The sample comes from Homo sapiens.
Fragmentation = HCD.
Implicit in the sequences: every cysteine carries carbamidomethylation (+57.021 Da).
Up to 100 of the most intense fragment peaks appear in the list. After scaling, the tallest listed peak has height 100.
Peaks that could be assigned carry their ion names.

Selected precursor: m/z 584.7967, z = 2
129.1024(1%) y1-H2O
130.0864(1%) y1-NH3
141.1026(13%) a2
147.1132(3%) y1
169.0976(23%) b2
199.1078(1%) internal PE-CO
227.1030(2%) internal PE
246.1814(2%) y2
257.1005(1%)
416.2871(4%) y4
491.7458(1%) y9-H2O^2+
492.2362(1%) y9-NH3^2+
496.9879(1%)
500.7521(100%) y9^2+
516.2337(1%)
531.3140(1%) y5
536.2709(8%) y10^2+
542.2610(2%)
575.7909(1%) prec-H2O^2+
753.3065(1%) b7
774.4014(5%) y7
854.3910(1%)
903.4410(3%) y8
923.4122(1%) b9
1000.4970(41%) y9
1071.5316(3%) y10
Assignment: PAPENEDGLVK, confident, 99%
PTMs: none; Monoisotopic mass: 1167.5772 Da; Precursor error: +1.4 ppm; Matched intensity: 97%; Bond coverage: 8 of 10; Protein: PiggyBac transposable element-derived protein 1 (PGBD1, Q96JS3); Residues: 8-18; Species: Homo sapiens